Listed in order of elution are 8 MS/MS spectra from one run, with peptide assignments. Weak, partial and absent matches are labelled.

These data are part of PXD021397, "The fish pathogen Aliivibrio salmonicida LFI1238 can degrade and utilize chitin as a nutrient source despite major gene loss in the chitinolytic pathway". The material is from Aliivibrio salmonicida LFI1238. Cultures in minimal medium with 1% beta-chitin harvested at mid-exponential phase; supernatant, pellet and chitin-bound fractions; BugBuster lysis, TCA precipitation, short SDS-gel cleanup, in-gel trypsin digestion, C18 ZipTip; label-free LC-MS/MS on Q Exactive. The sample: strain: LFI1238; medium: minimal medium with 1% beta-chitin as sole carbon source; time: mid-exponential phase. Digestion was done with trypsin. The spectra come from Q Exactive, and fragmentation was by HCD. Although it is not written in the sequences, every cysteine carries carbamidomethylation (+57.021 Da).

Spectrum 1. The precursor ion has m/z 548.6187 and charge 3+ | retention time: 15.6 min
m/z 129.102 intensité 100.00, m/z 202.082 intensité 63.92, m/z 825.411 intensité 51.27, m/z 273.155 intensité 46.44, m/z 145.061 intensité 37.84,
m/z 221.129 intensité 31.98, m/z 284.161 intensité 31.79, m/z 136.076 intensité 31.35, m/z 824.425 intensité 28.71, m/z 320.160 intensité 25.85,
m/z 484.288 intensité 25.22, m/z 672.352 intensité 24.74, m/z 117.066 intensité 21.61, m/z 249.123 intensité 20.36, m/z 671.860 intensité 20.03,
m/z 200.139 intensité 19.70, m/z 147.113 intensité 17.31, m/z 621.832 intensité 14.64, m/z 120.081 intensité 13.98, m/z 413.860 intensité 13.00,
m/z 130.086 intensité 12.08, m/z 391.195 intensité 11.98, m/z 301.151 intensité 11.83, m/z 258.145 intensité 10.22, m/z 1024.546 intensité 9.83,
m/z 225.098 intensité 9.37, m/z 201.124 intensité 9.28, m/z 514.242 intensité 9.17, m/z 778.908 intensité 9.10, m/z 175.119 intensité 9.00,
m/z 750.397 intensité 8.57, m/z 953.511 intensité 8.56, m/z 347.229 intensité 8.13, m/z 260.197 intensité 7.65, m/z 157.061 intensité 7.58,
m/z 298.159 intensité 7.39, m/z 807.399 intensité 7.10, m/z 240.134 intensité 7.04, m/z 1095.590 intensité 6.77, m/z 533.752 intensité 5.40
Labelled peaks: 147.113 [y1], 260.197 [y2], 347.229 [y3], 484.288 [y4], 825.411 [y7], 953.511 [y8], 1024.546 [y9], 1095.590 [y10], 621.832 [y11++], 672.352 [y12++], 750.397 [y14++], 778.908 [y15++], 145.061 [b2], 202.082 [b3], 301.151 [b4], 129.102 [y1-H2O], 130.086 [y1-NH3], 807.399 [y7-H2O], 117.066 [a2], 273.155 [a4], 200.139 [AK internal], 201.124 [VT internal], 221.129 [TF-CO internal], 225.098 [HS internal], 240.134 [GVT-H2O internal], 249.123 [TF internal], 258.145 [GVT internal], 320.160 [TFA internal], 391.195 [TFAA internal], 120.081 [immonium F]
Leading candidate: SGGVTFAAKPQ(+0.98)DHSLK (confidence 95%)

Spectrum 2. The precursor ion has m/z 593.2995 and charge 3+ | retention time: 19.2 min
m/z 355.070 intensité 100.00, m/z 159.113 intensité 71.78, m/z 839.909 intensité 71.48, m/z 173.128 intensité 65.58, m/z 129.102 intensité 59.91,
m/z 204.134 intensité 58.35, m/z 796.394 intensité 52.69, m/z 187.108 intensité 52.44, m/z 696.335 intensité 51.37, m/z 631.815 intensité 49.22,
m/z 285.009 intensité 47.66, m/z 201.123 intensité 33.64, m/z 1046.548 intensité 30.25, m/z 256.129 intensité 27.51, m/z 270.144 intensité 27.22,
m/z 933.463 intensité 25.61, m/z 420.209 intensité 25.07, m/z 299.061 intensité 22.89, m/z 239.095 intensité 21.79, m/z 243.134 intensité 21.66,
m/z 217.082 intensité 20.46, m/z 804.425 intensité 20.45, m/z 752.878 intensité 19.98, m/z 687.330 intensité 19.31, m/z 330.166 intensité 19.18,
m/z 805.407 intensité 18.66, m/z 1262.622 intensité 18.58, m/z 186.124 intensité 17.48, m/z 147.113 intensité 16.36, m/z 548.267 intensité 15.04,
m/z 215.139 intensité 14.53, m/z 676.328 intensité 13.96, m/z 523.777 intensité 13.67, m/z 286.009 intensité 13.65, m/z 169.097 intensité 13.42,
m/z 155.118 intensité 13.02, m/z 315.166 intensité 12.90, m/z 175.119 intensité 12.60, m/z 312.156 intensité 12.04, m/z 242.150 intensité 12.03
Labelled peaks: 147.113 [y1], 204.134 [y2], 420.209 [y4], 548.267 [y5], 676.328 [y6], 804.425 [y7], 933.463 [y8], 1046.548 [y9], 523.777 [y9++], 1262.622 [y11], 631.815 [y11++], 696.335 [y12++], 752.878 [y13++], 796.394 [y14++], 839.909 [y15++], 187.108 [b2], 129.102 [y1-H2O], 186.124 [y2-H2O], 315.166 [y3-H2O], 687.330 [y12-H2O++], 169.097 [b2-H2O], 256.129 [b3-H2O], 159.113 [a2], 173.128 [SL-CO internal], 201.123 [SL internal], 215.139 [LE-CO internal], 217.082 [ES internal], 243.134 [LE internal], 312.156 [SLE-H2O internal], 330.166 [SLE internal]
Leading candidate: VSSLESELQ(+0.98)KQQSEGK (confidence 95%)

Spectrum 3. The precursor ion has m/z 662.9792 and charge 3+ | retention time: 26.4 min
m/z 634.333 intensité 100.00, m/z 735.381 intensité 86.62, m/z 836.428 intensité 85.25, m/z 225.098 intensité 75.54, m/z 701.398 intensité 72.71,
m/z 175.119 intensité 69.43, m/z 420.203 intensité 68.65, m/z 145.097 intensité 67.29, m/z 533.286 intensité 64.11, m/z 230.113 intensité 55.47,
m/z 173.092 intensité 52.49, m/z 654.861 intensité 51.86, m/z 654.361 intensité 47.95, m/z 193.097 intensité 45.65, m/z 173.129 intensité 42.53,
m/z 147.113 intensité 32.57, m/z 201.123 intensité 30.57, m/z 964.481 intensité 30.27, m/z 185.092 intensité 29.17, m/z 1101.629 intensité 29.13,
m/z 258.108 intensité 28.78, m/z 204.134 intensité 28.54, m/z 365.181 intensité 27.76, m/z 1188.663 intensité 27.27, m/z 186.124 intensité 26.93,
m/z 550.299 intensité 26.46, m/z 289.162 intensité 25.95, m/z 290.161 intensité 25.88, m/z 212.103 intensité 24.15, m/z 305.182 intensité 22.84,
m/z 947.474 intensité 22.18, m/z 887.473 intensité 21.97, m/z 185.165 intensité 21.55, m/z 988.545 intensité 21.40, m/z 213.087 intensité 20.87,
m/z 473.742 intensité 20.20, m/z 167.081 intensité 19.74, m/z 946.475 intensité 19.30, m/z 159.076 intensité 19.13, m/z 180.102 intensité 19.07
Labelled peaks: 175.119 [y1], 289.162 [y2], 420.203 [y3], 533.286 [y4], 634.333 [y5], 735.381 [y6], 836.428 [y7], 964.481 [y8], 173.092 [b2], 230.113 [b3], 946.475 [y8-H2O], 473.742 [y8-H2O++], 212.103 [b3-H2O], 145.097 [a2], 159.076 [SA internal], 258.108 [QE internal], 947.474 [y8-H2O iso1]
Leading candidate: TAGYQEVDSAQTTTLMNR at M+1 (confidence 98%)

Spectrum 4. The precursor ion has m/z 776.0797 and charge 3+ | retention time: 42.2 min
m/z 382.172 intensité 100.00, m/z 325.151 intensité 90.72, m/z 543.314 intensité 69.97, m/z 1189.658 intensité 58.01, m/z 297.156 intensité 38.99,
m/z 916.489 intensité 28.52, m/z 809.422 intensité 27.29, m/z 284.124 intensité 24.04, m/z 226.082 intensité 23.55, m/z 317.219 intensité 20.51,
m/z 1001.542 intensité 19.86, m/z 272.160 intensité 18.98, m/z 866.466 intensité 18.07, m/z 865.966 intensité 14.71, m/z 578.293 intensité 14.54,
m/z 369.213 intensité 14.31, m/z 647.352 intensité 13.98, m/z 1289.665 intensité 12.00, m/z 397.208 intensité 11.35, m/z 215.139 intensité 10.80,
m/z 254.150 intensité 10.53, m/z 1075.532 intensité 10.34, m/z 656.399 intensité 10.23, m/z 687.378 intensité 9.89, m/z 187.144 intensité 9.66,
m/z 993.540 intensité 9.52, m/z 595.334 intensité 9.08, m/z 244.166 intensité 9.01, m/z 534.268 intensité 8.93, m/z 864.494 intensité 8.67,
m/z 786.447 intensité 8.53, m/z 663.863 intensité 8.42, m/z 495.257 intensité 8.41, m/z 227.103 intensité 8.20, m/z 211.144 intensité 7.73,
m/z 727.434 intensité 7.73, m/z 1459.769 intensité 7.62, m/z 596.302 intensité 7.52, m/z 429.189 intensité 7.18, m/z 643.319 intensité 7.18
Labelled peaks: 317.219 [y3], 543.314 [y5], 272.160 [y5++], 656.399 [y6], 727.434 [y7], 864.494 [y8], 993.540 [y9], 1189.658 [y11], 595.334 [y11++], 663.863 [y12++], 809.422 [y15++], 865.966 [y16++], 916.489 [y17++], 1001.542 [y19++], 226.082 [b3], 325.151 [b4], 382.172 [b5], 495.257 [b6], 596.302 [b7], 578.293 [b7-H2O], 297.156 [a4], 187.144 [LT-CO internal], 211.144 [LP internal], 215.139 [LT internal], 227.103 [PE internal], 284.124 [PEG internal], 397.208 [LPEG internal], 429.189 [GFSH internal], 534.268 [PVEHA internal], 647.352 [PVEHAL internal], 866.466 [y16++ iso1]
Leading candidate: GN(-17.03)AVGLTLGFSHPVEHALPEGIK (confidence 70%); alternatively something unlisted (confidence 30%)

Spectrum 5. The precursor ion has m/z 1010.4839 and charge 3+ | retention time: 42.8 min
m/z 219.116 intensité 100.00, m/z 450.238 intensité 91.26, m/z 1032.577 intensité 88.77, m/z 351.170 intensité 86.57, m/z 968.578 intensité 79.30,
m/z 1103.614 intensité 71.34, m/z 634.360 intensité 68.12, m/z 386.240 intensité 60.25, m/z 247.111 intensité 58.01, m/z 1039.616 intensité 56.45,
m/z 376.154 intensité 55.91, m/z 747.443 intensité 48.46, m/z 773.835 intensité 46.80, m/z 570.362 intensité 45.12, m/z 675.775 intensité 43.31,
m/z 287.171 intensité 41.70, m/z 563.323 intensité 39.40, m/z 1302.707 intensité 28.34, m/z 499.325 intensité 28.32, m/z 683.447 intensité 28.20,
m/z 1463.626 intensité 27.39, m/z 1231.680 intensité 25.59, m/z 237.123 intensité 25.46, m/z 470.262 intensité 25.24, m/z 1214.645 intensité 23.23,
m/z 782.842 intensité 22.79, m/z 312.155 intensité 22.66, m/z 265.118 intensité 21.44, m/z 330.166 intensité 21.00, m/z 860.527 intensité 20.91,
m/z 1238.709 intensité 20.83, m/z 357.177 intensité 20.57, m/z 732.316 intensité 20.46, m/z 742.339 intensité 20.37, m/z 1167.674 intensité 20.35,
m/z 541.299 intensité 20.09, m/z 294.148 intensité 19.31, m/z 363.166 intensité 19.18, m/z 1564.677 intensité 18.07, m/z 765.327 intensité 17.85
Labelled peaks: 294.148 [y2], 351.170 [y3], 450.238 [y4], 563.323 [y5], 634.360 [y6], 747.443 [y7], 860.527 [y8], 1032.577 [y10], 1103.614 [y11], 1231.680 [y12], 1302.707 [y13], 675.775 [b11++], 1463.626 [b12], 732.316 [b12++], 1564.677 [b13], 782.842 [b13++], 287.171 [y3-CH4SO], 386.240 [y4-CH4SO], 499.325 [y5-CH4SO], 570.362 [y6-CH4SO], 683.447 [y7-CH4SO], 968.578 [y10-CH4SO], 1039.616 [y11-CH4SO], 1167.674 [y12-CH4SO], 1214.645 [y12-NH3], 1238.709 [y13-CH4SO], 773.835 [b13-H2O++], 237.123 [TY-CO internal], 265.118 [TY internal], 357.177 [NEL internal], 363.166 [YAQ internal]
Leading candidate: MVEM(+31.99)QANDRNELTYAQAGDIIAIVGM(+15.99)K (confidence 50%); alternatively M(+31.99)VEMQANDRNELTYAQAGDIIAIVGM(+15.99)K (confidence 35%); alternatively something unlisted (confidence 15%)
Same sequence; the site is what is uncertain.

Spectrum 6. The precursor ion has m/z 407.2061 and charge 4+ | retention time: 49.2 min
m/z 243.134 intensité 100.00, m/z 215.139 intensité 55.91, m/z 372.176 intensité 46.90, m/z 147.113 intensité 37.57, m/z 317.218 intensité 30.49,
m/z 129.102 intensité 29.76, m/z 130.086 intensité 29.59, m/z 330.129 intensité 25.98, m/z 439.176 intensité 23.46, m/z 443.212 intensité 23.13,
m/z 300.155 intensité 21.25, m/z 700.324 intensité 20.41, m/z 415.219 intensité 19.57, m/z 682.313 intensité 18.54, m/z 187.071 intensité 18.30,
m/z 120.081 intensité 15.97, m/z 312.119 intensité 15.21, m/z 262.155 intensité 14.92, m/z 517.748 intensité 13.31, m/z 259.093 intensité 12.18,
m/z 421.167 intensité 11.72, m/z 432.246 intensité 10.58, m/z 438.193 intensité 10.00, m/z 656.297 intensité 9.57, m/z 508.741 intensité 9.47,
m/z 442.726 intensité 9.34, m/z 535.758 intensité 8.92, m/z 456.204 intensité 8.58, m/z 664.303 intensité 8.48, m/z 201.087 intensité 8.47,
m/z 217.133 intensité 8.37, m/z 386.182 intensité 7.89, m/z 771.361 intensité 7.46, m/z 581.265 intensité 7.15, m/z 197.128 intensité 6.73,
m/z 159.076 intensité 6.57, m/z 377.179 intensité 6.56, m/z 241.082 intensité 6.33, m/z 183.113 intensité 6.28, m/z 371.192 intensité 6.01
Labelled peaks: 147.113 [y1], 317.218 [y3], 432.246 [y4], 187.071 [b2], 300.155 [b3], 129.102 [y1-H2O], 130.086 [y1-NH3], 415.219 [y4-NH3], 664.303 [b6-NH3], 159.076 [a2], 386.182 [QAW internal], 120.081 [immonium F]
Leading candidate: Q(+0.98)GIPHFQAWQDGLK (confidence 60%); alternatively something unlisted (confidence 40%)

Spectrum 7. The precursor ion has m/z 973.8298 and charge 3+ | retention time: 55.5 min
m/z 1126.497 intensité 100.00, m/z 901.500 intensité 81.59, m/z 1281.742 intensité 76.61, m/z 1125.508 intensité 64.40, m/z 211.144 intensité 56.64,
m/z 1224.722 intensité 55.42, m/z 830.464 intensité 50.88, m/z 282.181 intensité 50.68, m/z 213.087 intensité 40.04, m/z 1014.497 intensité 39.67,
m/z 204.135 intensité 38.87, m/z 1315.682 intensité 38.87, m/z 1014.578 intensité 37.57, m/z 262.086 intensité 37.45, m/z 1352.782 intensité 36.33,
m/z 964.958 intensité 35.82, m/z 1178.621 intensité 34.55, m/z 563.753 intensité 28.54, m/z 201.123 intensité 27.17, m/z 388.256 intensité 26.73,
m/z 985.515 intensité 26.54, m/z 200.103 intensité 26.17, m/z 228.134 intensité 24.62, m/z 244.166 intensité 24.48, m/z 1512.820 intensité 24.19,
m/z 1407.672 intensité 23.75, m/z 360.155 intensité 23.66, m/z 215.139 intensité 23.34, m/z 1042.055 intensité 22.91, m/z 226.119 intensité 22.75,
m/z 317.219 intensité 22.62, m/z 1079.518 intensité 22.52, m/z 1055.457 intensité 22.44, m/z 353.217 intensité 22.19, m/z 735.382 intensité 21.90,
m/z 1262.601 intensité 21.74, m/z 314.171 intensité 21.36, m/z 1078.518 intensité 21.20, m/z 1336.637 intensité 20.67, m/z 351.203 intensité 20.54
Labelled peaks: 204.135 [y2], 317.219 [y3], 388.256 [y4], 830.464 [y8], 901.500 [y9], 1014.578 [y10], 1224.722 [y12], 1281.742 [y13], 1352.782 [y14], 1512.820 [y15], 200.103 [b2], 1055.457 [b11], 1126.497 [b12], 563.753 [b12++], 1336.637 [b14], 1407.672 [b15], 211.144 [PI internal], 226.119 [AGP internal], 282.181 [API internal], 314.171 [AEL internal], 353.217 [APIA internal]
Leading candidate: AQASTHGVGMN(+0.98)APIACAGPLLAAELEALGK (confidence 70%); alternatively something unlisted (confidence 30%)

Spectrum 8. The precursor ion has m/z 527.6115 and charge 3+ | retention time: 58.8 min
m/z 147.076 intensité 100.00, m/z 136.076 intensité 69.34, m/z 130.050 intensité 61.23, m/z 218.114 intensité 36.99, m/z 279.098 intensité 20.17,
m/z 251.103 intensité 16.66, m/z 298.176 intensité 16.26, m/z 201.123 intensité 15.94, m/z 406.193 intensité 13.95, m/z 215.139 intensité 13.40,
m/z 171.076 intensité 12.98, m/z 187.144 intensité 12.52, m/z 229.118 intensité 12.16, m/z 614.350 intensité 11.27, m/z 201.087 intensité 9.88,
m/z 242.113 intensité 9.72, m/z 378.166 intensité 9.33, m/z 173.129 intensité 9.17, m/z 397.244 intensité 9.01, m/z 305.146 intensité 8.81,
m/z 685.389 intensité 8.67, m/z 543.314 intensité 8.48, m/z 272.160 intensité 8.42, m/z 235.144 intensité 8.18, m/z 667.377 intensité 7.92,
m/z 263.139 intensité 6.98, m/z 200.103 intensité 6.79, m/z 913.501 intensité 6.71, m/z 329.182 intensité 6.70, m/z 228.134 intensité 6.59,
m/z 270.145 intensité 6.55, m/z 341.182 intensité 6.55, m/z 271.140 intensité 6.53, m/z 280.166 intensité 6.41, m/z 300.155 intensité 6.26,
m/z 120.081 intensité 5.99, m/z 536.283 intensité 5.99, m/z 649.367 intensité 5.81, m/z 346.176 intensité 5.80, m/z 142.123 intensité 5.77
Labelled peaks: 667.377 [y11++], 120.081 [immonium F]
Leading candidate: MDTILELNEQFVK at M+1 (confidence 50%); alternatively LTEEALFGADFLVR (confidence 5%); alternatively something unlisted (confidence 45%)
More than one peptide fits the precursor and some of the fragments.